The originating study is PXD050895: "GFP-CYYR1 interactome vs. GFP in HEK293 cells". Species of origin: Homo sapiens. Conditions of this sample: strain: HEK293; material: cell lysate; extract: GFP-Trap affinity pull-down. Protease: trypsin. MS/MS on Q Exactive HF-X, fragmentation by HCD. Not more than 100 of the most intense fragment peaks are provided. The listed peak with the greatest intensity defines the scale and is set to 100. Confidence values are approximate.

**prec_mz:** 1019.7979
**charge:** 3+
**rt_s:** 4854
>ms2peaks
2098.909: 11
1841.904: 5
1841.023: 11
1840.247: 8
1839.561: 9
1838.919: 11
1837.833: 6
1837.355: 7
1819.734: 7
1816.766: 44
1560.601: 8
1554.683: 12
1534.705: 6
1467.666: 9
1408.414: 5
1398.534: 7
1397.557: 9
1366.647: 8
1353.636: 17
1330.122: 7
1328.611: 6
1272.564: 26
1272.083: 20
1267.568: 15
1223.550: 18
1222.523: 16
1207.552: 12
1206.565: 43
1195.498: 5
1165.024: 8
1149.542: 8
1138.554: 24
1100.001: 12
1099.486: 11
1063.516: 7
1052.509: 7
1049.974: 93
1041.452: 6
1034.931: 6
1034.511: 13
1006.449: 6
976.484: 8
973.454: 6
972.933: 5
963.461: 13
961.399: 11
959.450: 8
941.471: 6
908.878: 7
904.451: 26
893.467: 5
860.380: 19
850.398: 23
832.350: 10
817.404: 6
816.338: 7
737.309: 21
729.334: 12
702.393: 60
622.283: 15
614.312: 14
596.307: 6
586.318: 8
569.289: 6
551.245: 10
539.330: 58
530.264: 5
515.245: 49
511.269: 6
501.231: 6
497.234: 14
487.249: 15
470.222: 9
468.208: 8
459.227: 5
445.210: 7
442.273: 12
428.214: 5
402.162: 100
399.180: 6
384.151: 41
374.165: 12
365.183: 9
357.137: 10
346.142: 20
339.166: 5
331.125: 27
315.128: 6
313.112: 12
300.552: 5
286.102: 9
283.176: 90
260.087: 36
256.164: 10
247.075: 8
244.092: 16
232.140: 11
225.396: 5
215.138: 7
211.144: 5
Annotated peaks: 232.140 (y(2)) | 442.273 (y(4)) | 539.330 (y(5)) | 702.393 (y(6)) | 817.404 (y(7)) | 904.451 (y(8)) | 1138.554 (y(10)) | 1366.647 (y(12)) | 1816.766 (y(15)) | 908.878 (y(15)^2) | 972.933 (y(16)^2) | 2098.909 (y(18)) | 1049.974 (y(18)^2) | 1165.024 (y(20)^2) | 1222.523 (y(21)^2) | 1272.083 (y(22)^2) | 1328.611 (y(23)^2) | 260.087 (b(3)) | 331.125 (b(4)) | 402.162 (b(5)) | 515.245 (b(6)) | 614.312 (b(7)) | 729.334 (b(8)) | 860.380 (b(9)) | 959.450 (b(10)) | 1041.452 (y(18)-NH3^2) | 313.112 (b(4)-H2O) | 384.151 (b(5)-H2O) | 497.234 (b(6)-H2O) | 596.307 (b(7)-H2O) | 374.165 (a(5)) | 487.249 (a(6)) | 586.318 (a(7)) | 211.144 (internal PL) | 244.092 (internal GDA) | 247.075 (internal DM) | 256.164 (internal AAI) | 283.176 (internal PGK) | 315.128 (internal GDAA) | 346.142 (internal VDM) | 445.210 (internal VDMV) | 459.227 (internal IVDM) | 511.269 (internal PGKPM)
Candidates, best first:
1) SGDAAIVDMVPGKPMC(cys)VESFSDYPPLGR (0.85)
PTMs: cysteinylation on C16 | Monoisotopic mass: 3056.3752 Da | Intensity explained: 63% | Bonds covered: 18 of 27 | Measured neutral mass: 3056.372 Da | Order not shown by the fragments: S1-D3, P11-G12, P14-C16, V17-E18, S19-F20, P25-L26, G27-R28